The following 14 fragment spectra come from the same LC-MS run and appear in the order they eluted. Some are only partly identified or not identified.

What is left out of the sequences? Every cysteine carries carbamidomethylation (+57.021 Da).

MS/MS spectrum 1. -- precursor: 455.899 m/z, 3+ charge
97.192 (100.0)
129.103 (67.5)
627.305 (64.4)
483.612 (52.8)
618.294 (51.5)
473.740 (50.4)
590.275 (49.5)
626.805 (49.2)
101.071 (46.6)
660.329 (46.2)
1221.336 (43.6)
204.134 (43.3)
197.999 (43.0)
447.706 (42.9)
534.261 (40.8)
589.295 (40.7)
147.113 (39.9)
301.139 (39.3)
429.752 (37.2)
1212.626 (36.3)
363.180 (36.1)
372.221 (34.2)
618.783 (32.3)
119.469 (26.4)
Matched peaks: {"147.113": "y1 +K", "204.134": "y2 +G", "618.294": "y11²⁺", "129.103": "y1-H2O"}
Peptide call: KM[Oxidation]GWREGEGLGK with an M+2 precursor
P(correct): 80%
Neutral mass: 1364.675 Da (M+2 peak)

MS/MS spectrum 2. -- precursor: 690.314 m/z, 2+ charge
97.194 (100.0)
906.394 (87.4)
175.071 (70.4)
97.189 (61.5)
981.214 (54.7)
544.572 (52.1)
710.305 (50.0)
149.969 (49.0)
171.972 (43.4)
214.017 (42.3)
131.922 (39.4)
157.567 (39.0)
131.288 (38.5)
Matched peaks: {"906.394": "y8", "175.071": "b2 +SS"}
Peptide call: SSGQLEGASHDYK with an M+1 precursor
P(correct): 35%
Neutral mass: 1378.613 Da (M+1 peak)

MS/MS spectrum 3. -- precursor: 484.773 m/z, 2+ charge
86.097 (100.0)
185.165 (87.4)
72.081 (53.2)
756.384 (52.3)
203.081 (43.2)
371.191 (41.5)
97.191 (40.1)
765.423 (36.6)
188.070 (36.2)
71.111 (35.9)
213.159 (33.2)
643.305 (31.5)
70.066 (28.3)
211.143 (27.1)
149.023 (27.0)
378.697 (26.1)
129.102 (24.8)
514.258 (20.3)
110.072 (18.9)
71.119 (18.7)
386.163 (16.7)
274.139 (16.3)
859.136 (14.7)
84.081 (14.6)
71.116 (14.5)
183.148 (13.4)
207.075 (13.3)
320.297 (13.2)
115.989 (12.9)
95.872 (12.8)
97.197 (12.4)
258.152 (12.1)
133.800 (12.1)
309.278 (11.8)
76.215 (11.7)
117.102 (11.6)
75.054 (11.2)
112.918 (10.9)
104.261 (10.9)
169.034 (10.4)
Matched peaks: {"386.163": "y3 +THE", "514.258": "y4 +K", "643.305": "y5 +E", "756.384": "y6 +L", "378.697": "y6²⁺", "213.159": "b2 +LV", "185.165": "a2", "72.081": "imm(V)", "84.081": "imm(K-NH3)", "86.097": "imm(L/I)", "110.072": "imm(H)"}
Peptide call: LVLEKTHE
P(correct): 95%
Monoisotopic mass: 967.5338 Da; Matched intensity: 44%; Bond coverage: 4 of 7; Species: Loxodonta africana; Neutral mass: 967.531 Da

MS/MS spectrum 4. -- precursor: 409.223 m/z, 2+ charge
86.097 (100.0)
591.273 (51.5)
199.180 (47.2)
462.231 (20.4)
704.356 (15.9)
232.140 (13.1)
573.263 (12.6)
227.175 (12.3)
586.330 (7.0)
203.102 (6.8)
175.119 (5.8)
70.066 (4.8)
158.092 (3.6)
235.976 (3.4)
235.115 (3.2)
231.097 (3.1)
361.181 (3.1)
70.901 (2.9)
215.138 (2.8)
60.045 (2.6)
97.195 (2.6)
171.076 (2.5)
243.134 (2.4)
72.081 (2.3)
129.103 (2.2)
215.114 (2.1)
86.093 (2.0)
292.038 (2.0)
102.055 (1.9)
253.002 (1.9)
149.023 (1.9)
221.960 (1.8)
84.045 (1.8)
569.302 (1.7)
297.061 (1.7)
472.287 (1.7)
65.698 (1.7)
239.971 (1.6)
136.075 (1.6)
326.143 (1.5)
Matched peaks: {"175.119": "y1 +R", "232.140": "y2 +G", "361.181": "y3 +E", "462.231": "y4 +T", "591.273": "y5 +E", "704.356": "y6 +L", "227.175": "b2 +LL", "158.092": "y1-NH3", "215.114": "y2-NH3", "573.263": "y5-H2O", "199.180": "a2", "203.102": "internal ET-CO", "215.138": "internal LE-CO", "231.097": "internal ET", "243.134": "internal LE", "84.045": "imm(E-H2O)", "86.097": "imm(L/I)", "102.055": "imm(E)"}
Peptide call: LLETEGR
P(correct): 99%
Monoisotopic mass: 816.4341 Da; Matched intensity: 85%; Bond coverage: 6 of 6; Species: Loxodonta africana; Neutral mass: 816.431 Da

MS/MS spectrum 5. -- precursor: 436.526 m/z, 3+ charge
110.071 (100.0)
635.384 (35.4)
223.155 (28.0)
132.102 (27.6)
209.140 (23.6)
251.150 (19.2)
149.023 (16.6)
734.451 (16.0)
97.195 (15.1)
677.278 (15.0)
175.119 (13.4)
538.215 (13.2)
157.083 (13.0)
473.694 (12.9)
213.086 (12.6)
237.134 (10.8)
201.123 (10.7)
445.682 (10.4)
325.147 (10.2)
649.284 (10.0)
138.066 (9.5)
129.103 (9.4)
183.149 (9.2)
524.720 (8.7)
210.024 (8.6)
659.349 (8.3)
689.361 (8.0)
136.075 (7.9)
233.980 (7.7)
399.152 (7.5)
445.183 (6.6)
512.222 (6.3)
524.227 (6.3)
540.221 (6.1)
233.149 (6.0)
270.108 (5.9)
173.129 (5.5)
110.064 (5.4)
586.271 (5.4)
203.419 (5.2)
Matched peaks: {"132.102": "y1 +L", "233.149": "y2 +T", "251.150": "b2 +HI", "540.221": "b4 +EC", "677.278": "b5 +H", "445.183": "b7²⁺ +PD", "473.694": "b8²⁺ +G", "538.215": "b9²⁺ +E", "223.155": "a2", "649.284": "a5", "213.086": "internal PD", "270.108": "internal PDG", "399.152": "internal PDGE", "110.071": "imm(H)"}
Peptide call: HIECHPDGETL
P(correct): 99%
Monoisotopic mass: 1306.5612 Da; Matched intensity: 49%; Bond coverage: 7 of 10; Neutral mass: 1306.556 Da

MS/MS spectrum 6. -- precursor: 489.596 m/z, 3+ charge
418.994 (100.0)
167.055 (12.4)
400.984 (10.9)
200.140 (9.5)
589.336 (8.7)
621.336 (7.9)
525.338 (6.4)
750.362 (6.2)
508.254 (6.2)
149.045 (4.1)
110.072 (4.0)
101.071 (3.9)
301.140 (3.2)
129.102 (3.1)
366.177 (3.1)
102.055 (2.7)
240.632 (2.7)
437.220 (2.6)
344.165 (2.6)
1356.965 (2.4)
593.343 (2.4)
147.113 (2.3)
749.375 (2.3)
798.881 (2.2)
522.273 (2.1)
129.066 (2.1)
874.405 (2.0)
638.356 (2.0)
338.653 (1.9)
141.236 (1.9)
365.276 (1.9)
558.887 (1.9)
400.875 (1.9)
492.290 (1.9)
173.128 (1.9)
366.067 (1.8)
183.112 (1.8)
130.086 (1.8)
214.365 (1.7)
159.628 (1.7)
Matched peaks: {"147.113": "y1 +K", "173.128": "y3²⁺ +VV", "492.290": "y4 +M[Oxidation]", "589.336": "y5 +P", "366.177": "b3 +VEH", "437.220": "b4 +A", "508.254": "b5 +A", "621.336": "b6 +L", "129.102": "y1-H2O", "130.086": "y1-NH3", "525.338": "y5-CH4SO", "593.343": "a6", "101.071": "imm(Q)", "102.055": "imm(E)", "110.072": "imm(H)"}
Peptide call: VEHAALQQPM[Oxidation]VVK with an M+1 precursor
P(correct): 60%
Competing matches: VEHAALQ[Deamidated]QPM[Oxidation]VVK, probability 15%; VEHAALQQ[Deamidated]PM[Oxidation]VVK, probability 15%
Species: Loxodonta africana; Neutral mass: 1465.766 Da (M+1 peak)

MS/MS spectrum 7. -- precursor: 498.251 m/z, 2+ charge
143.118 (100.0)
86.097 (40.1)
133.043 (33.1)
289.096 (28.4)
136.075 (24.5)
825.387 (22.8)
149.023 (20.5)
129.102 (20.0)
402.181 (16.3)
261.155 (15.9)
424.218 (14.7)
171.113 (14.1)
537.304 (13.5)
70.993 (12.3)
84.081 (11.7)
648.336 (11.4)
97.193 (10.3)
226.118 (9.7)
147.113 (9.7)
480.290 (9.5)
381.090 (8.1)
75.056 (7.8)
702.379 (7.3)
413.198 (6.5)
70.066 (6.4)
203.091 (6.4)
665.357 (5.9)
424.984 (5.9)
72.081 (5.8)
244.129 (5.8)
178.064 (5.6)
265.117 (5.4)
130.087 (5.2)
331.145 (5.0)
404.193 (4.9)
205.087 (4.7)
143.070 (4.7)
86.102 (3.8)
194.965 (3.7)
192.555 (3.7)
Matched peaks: {"147.113": "y1 +K", "261.155": "y2 +N", "424.218": "y3 +Y", "537.304": "y4 +L", "665.357": "y5 +Q", "825.387": "y6 +C", "413.198": "y6²⁺", "171.113": "b2 +GI", "331.145": "b3 +C", "129.102": "y1-H2O", "130.087": "y1-NH3", "244.129": "y2-NH3", "648.336": "y5-NH3", "143.118": "a2", "289.096": "internal CQ", "402.181": "internal ICQ", "84.081": "imm(K-NH3)", "86.097": "imm(L/I)", "133.043": "imm(C(cam))", "136.075": "imm(Y)"}
Peptide call: GICQLYNK
P(correct): 99%
Monoisotopic mass: 994.4906 Da; Matched intensity: 73%; Bond coverage: 6 of 7; Neutral mass: 994.487 Da

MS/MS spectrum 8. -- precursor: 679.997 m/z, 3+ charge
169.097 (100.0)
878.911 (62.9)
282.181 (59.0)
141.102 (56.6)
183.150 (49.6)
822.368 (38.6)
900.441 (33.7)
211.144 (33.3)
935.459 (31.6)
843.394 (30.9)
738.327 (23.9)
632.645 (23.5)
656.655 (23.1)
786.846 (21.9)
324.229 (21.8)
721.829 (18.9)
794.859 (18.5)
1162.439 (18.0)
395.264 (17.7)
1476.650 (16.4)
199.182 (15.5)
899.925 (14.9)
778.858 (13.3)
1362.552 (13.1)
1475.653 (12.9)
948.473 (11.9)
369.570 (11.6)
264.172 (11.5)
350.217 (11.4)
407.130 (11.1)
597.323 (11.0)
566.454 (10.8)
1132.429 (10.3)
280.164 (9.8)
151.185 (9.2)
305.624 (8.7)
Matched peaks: none
Peptide call: unidentified
Neutral mass: 2036.969 Da

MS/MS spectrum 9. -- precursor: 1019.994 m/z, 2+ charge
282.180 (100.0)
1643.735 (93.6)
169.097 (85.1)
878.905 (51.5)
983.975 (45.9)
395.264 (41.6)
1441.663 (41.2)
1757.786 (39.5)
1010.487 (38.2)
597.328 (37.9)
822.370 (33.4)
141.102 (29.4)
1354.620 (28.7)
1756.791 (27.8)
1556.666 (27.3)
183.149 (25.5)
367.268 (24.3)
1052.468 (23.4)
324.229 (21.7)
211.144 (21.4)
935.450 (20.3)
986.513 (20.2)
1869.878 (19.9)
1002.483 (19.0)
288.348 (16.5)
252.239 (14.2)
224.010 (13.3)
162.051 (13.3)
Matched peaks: {"1441.663": "y12", "1556.666": "y13 +D", "1756.791": "y15 +IS", "878.905": "y15²⁺", "211.144": "b2 +LP", "282.180": "b3 +A", "395.264": "b4 +I", "597.328": "b6 +SD", "183.149": "a2", "1010.487": "parent-H2O²⁺", "141.102": "internal PA-CO", "169.097": "internal PA", "1757.786": "y15 isotope"}
Peptide call: LPAISDQDM[Oxidation]NAYLAEQSR with an M+1 precursor
P(correct): 25%
Neutral mass: 2037.973 Da (M+1 peak)

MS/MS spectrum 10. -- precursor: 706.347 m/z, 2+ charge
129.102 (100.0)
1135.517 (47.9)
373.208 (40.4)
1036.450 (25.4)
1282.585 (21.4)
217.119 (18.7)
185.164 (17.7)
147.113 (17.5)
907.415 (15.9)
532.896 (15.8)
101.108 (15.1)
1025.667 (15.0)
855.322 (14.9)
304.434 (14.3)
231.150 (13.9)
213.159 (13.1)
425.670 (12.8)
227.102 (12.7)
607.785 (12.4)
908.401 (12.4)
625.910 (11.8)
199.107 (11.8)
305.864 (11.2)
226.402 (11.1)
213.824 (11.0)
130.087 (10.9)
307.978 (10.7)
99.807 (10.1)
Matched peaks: {"147.113": "y1 +K", "373.208": "y3 +PE", "907.415": "y8", "1036.450": "y9 +E", "1135.517": "y10 +V", "1282.585": "y11 +F", "129.102": "y1-H2O", "130.087": "y1-NH3", "101.108": "a1"}
Peptide call: KFVEDTGFNPEK with an M+1 precursor
P(correct): 99%
Monoisotopic mass: 1409.6827 Da; Matched intensity: 54%; Bond coverage: 6 of 11; Species: Loxodonta africana; Neutral mass: 1410.679 Da (M+1 peak)

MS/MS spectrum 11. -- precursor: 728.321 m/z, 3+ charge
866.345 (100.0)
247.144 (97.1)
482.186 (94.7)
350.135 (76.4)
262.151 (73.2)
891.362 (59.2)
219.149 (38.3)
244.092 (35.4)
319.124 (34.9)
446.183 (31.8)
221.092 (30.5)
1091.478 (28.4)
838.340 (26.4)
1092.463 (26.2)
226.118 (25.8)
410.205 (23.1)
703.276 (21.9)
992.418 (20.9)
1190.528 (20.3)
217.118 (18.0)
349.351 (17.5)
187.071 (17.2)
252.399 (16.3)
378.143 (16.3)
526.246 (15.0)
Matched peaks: {"262.151": "y2 +SR", "891.362": "y7", "446.183": "y7²⁺", "992.418": "y8 +T", "703.276": "b6", "866.345": "b7 +Y", "1190.528": "b10 +PQV"}
Peptide call: DRVDCGYPQVTPEQCN[Deamidated]SR with an M+1 precursor
P(correct): 85%
Monoisotopic mass: 2180.9215 Da; Matched intensity: 34%; Bond coverage: 5 of 17; Species: Loxodonta africana; Neutral mass: 2181.941 Da (M+1 peak)

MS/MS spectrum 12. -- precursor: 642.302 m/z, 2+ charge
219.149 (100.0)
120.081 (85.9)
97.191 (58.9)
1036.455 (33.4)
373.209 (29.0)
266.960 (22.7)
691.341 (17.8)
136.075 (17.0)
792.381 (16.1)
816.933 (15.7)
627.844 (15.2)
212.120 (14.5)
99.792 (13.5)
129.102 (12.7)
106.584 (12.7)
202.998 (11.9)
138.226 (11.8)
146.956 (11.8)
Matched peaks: {"373.209": "y3 +PEK", "691.341": "y6 +GFN", "792.381": "y7 +T", "1036.455": "y9 +ED", "129.102": "y1-H2O", "219.149": "a2", "120.081": "imm(F)"}
Peptide call: FVEDTGFNPEK with an M+1 precursor
P(correct): 90%
Monoisotopic mass: 1281.5877 Da; Matched intensity: 59%; Bond coverage: 4 of 10; Species: Loxodonta africana; Neutral mass: 1282.589 Da (M+1 peak)

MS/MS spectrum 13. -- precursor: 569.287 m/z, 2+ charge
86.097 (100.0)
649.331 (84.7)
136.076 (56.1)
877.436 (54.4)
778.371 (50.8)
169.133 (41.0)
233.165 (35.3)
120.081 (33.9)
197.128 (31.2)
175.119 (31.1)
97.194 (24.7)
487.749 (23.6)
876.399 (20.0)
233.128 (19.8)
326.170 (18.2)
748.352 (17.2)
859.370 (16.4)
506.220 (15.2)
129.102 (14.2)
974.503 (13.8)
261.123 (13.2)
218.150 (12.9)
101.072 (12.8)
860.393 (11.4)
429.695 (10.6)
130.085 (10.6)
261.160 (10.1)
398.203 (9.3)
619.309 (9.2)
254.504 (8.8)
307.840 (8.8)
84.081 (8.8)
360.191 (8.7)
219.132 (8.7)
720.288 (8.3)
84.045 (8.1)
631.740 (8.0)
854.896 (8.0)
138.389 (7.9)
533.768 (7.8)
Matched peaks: {"175.119": "y1 +R", "506.220": "y4 +DTD", "619.309": "y5 +L", "748.352": "y6 +E", "876.399": "y7 +Q", "261.160": "b2 +LF", "859.370": "y7-NH3", "429.695": "y7-H2O²⁺", "233.165": "a2", "84.045": "imm(E-H2O)", "86.097": "imm(L/I)", "101.072": "imm(Q)", "120.081": "imm(F)"}
Peptide call: LFQELDTDR with an M+1 precursor
P(correct): 90%
Monoisotopic mass: 1135.5510 Da; Matched intensity: 36%; Bond coverage: 5 of 8; Species: Loxodonta africana; Neutral mass: 1136.559 Da (M+1 peak)

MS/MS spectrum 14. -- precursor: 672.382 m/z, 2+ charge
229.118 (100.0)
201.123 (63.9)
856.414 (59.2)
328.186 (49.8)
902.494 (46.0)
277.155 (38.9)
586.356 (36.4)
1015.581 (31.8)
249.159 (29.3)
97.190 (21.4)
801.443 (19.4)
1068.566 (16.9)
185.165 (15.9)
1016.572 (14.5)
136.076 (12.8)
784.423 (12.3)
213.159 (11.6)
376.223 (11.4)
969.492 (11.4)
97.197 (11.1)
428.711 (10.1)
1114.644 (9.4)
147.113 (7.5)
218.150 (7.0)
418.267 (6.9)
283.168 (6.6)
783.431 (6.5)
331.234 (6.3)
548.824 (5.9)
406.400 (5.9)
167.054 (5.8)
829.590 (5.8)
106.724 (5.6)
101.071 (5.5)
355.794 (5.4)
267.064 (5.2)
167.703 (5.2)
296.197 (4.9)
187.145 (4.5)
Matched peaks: {"147.113": "y1 +K", "218.150": "y2 +A", "331.234": "y3 +L", "418.267": "y4 +S", "586.356": "y6 +PA", "801.443": "y8 +QS", "902.494": "y9 +T", "1015.581": "y10 +L", "1114.644": "y11 +V", "229.118": "b2 +DI", "328.186": "b3 +V", "783.431": "y8-H2O", "784.423": "y8-NH3", "548.824": "y11-H2O²⁺", "201.123": "a2", "185.165": "internal IV-CO", "213.159": "internal IV", "101.071": "imm(Q)"}
Peptide call: DIVLTQSPASLAK with an M+1 precursor
P(correct): 50%
Competing matches: DIVITQSPASLAK with an M+1 precursor, probability 50%
Neutral mass: 1342.749 Da (M+1 peak)

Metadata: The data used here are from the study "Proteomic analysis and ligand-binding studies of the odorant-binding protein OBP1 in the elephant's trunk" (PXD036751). Sample source (organism): Loxodonta africana. Trunk wash centrifuged, dialysed, concentrated; SDS-PAGE gel portions or anion-exchange fractions in-gel reduced, alkylated, trypsin digested, ZipTip desalted; nanoLC C18 (PepMap) Q Exactive Plus, positive mode DDA top10 HCD. Peptides were generated by digestion with trypsin. The instrument in this experiment was Q Exactive Plus; ions were fragmented by HCD.